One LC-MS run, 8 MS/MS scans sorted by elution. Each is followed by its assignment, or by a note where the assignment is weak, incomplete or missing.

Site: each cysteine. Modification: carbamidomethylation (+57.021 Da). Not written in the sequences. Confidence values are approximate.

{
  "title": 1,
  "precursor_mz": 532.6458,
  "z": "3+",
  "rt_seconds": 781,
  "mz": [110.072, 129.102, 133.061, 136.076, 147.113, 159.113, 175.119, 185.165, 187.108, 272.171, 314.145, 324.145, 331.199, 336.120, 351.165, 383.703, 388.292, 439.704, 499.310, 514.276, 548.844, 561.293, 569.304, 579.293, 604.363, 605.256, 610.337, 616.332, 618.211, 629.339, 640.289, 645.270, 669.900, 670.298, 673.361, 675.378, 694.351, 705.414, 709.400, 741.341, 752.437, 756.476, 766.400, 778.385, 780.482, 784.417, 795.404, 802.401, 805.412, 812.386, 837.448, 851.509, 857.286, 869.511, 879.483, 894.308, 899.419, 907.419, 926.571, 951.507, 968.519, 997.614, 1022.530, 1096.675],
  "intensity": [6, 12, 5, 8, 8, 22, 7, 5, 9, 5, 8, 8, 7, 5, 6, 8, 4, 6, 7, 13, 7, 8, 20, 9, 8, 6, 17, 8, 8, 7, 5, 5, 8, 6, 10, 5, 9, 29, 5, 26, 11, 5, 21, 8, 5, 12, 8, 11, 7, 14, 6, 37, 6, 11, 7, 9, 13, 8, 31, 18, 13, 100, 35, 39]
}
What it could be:
- SVANQVAAVRPDLKK, probability 99%
Residues whose order the peaks leave open: S1-V2, N4-Q5, A8-V9, R10-D12, L13-K14
Matched peaks: 129.10 y1-H2O; 147.11 y1; 159.11 a2; 187.11 b2; 314.15 ANQ internal; 388.29 y3; 499.31 y9 2+; 548.84 y10 2+; 604.36 y11-NH3 2+; 669.90 y12 2+; 705.41 y13 2+; 756.48 y6; 926.57 y8; 997.61 y9; 1096.68 y10

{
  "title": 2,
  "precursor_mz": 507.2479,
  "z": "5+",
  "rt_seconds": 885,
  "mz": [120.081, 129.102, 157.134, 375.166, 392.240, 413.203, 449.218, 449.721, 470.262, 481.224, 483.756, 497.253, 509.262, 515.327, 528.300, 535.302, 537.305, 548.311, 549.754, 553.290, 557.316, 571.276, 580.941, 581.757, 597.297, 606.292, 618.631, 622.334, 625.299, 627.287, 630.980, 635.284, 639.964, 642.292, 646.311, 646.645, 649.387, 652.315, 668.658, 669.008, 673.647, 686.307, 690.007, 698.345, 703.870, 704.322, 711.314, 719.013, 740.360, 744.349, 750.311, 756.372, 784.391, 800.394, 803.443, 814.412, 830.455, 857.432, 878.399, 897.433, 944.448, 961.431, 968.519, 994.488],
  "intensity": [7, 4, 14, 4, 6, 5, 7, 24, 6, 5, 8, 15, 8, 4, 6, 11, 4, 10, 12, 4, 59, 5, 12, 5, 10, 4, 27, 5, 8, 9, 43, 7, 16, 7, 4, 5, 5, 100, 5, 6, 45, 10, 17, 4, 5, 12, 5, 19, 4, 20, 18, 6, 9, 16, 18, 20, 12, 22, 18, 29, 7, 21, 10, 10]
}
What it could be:
- AIESITLDREEIHM[Oxidation]KDDM[Oxidation]TPR, probability 90%
Residues whose order the peaks leave open: A1-E3, S4-I5, L7-I12, H13-M14, D17-R21
Matched peaks: 157.13 a2; 549.75 y9-CH4SO 2+; 581.76 y9 2+; 635.28 y5; 639.96 y15 3+; 673.65 y16 3+; 686.31 y6-CH4SO; 740.36 y18 3+; 750.31 y6; 814.41 y7-CH4SO; 878.40 y7

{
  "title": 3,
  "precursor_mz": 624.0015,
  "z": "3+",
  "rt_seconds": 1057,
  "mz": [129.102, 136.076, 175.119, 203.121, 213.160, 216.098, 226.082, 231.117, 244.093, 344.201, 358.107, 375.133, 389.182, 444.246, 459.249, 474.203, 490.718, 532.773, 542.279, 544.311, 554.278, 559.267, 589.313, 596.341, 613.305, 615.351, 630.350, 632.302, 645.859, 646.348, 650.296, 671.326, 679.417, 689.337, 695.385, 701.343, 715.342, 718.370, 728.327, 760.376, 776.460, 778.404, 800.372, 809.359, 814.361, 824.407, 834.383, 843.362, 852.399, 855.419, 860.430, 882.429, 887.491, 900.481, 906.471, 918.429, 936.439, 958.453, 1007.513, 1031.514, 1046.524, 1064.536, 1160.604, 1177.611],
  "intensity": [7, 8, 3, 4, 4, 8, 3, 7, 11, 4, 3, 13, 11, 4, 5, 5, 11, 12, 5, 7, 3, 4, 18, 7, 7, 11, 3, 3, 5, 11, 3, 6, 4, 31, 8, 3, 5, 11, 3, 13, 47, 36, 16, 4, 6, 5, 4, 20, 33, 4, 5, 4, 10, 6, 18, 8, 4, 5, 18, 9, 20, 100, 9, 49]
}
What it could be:
- HHAITEYIEPYQIKK, probability 90%
Residues whose order the peaks leave open: H1-I4, T5-E6, I8-E9, Y11-K15
Matched peaks: 129.10 y1-H2O; 136.08 imm(Y); 389.18 PYQ internal; 444.25 y7-H2O 2+; 459.25 b4; 542.28 b5-H2O; 671.33 b6-H2O; 679.42 y5; 689.34 b6; 776.46 y6; 824.41 a7; 834.38 b7-H2O; 852.40 b7; 887.49 y7-H2O

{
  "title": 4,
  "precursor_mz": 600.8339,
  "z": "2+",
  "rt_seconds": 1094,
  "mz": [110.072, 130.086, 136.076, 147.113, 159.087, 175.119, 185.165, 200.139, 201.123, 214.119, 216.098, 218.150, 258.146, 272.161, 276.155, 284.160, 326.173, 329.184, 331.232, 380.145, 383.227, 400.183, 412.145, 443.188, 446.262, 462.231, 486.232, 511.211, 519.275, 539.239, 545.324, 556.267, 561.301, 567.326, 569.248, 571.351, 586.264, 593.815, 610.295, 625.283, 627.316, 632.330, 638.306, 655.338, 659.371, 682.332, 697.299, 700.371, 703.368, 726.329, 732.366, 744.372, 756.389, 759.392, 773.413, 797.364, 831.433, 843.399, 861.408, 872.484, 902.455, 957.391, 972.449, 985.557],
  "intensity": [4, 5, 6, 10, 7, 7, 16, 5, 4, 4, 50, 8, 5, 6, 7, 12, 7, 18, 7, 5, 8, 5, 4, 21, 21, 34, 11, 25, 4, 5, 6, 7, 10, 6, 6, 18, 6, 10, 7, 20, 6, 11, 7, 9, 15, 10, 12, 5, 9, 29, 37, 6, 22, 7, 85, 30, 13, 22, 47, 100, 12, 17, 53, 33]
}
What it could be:
- TNIVNNVDIAK, probability 99%
Residues whose order the peaks leave open: T1-N2
Matched peaks: 130.09 y1-NH3; 147.11 y1; 200.14 y2-H2O; 201.12 y2-NH3; 216.10 b2; 218.15 y2; 329.18 b3; 331.23 y3; 443.19 NNVD internal; 446.26 y4; 545.32 y5; 659.37 y6; 756.39 y7-NH3; 773.41 y7; 872.48 y8; 985.56 y9
Another precursor seems to contribute: VLQEGNVWEK [z=2] - 276.16 y2; 462.23 y3; 561.30 y4; 732.37 y6; 861.41 y7

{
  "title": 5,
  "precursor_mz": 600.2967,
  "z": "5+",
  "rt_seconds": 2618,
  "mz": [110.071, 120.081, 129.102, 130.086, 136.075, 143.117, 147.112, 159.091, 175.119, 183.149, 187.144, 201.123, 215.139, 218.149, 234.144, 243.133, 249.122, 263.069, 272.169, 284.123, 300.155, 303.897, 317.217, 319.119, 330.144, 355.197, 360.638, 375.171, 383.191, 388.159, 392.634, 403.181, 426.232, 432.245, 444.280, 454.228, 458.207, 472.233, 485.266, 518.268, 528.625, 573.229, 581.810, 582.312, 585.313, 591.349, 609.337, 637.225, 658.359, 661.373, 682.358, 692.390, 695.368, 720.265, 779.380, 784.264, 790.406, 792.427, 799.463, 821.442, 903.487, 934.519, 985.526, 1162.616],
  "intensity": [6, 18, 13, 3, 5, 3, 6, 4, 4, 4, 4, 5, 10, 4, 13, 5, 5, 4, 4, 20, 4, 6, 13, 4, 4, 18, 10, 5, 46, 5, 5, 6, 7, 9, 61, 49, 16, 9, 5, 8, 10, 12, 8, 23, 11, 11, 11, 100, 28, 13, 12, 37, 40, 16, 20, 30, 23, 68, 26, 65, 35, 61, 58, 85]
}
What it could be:
- KDMM[Oxidation]DM[Oxidation]LEFAGLHGVKPMIETFPLSK, probability 70%
- KDM[Oxidation]MDM[Oxidation]LEFAGLHGVKPMIETFPLSK, probability 20%
Matched peaks, taking the likeliest candidate: 110.07 imm(H); 120.08 imm(F); 129.10 y1-H2O; 130.09 y1-NH3; 147.11 y1; 201.12 LS internal; 215.14 LE-CO internal; 234.14 y2; 243.13 LE internal; 249.12 TF internal; 263.07 M[Oxidation]D internal; 319.12 b5 2+; 375.17 b3; 392.63 b6 2+; 444.28 y4; 458.21 b4-CH4SO; 528.63 y14 3+; 573.23 b5-CH4SO; 581.81 y10 2+; 591.35 y5; 637.23 b5; 692.39 y6; 720.27 b6-CH4SO; 784.26 b6; 792.43 y14 2+; 821.44 y7; 934.52 y8; 1162.62 y10

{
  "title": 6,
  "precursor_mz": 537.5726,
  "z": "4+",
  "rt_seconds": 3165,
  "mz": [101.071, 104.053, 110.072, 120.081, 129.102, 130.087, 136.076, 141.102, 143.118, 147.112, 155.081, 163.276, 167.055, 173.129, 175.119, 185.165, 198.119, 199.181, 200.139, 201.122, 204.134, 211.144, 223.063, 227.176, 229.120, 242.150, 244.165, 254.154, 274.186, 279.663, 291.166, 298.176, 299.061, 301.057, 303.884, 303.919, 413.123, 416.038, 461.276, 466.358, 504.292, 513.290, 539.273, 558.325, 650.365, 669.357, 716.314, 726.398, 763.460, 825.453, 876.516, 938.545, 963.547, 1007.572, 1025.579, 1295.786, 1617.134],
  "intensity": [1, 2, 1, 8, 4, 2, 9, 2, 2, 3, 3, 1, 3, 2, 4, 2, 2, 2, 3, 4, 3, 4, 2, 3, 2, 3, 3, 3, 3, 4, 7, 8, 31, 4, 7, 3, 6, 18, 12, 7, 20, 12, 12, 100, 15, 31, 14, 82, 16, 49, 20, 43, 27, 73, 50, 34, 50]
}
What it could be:
- VMRPLEVISPLLLQPGLSGK, probability 90%
Residues whose order the peaks leave open: V1-E6, P10-Q14, G16-L17
Matched peaks: 101.07 imm(Q); 104.05 imm(M); 129.10 y1-H2O; 130.09 y1-NH3; 147.11 y1; 155.08 PG internal; 173.13 IS-CO internal; 199.18 LL-CO internal; 201.12 IS internal; 204.13 y2; 211.14 PL internal; 227.18 LL internal; 242.15 LQ internal; 279.66 y6 2+; 291.17 y3; 298.18 ISP internal; 461.28 y5; 504.29 b9-H2O 2+; 513.29 b9 2+; 558.33 y6; 669.36 y7-NH3; 726.40 b6; 825.45 b7; 938.55 b8; 963.55 b18-H2O 2+; 1007.57 b9-H2O; 1025.58 b9

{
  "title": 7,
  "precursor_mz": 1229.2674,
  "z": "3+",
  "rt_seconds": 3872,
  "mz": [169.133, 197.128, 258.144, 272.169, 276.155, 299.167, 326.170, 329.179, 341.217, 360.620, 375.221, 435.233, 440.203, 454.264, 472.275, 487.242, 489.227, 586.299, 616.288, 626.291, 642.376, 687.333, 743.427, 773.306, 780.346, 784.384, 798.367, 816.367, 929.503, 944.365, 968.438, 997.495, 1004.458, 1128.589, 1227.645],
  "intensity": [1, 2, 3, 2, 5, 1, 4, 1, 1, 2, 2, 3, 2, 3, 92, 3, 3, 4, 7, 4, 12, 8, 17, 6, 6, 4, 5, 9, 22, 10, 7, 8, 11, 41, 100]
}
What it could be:
- EASKAEAESVEGGGPCVTEADIASIVAQWTGIPVEK, probability 90%
Residues whose order the peaks leave open: E1-A5, S9-C16, V17-I25, A27-Q28, G31-I32, E35-K36
Matched peaks: 169.13 PV-CO internal; 197.13 PV internal; 258.14 y2-H2O; 276.16 y2; 299.17 VAQ internal; 326.17 PVE internal; 329.18 KAE internal; 375.22 y3; 454.26 y4-H2O; 472.28 y4; 487.24 b5; 616.29 b6; 642.38 y6; 687.33 b7; 743.43 y7; 780.35 b16 2+; 798.37 b8-H2O; 816.37 b8; 929.50 y8; 1128.59 y10; 1227.65 y11

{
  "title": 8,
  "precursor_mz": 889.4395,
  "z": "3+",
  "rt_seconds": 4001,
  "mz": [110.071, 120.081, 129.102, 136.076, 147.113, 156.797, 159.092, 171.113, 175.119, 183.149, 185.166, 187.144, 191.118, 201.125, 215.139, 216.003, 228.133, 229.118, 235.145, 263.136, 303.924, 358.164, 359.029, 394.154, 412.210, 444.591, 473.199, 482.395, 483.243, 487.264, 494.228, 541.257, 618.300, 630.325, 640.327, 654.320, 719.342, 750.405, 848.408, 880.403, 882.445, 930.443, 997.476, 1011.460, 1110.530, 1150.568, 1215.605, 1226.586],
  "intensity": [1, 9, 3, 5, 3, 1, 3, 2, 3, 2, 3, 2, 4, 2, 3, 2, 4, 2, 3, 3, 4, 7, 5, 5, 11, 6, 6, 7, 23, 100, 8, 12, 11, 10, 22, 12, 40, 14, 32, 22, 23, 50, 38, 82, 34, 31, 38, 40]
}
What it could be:
- AFPSNLEVLEDVEIVYETMPGWK, probability 90%
Residues whose order the peaks leave open: A1-L6, E7-D11, V12-I14, P20-W22
Matched peaks: 120.08 imm(F); 129.10 y1-H2O; 136.08 imm(Y); 147.11 y1; 159.09 imm(W); 191.12 a2; 201.13 EV-CO internal; 228.13 NL internal; 229.12 EV internal; 487.26 y4; 618.30 y5; 630.33 b6; 640.33 PSNLEV internal; 719.34 y6; 848.41 y7; 1011.46 y8; 1110.53 y9; 1215.61 b11

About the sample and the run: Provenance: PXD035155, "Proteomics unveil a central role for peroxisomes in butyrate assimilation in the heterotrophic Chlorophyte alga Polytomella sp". The sample was prepared from Polytomella sp. SAG 198.80. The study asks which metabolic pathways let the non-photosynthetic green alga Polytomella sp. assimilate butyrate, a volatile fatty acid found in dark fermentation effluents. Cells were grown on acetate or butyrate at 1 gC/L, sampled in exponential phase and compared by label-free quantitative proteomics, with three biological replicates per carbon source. Total cell proteins stacked in 12% SDS-PAGE, in-gel trypsin digestion; nanoLC-MS/MS on Ultimate 3000 RSLCnano with C18 column (80 min gradient) and Q Exactive HF; label-free MS1 quantification. The sample: strain: SAG 198.80; material: cells; medium: HBP medium with butyrate (1 gC/L); time: exponential growth phase. Peptides were produced with trypsin as the protease. Acquisition was done on Q Exactive HF.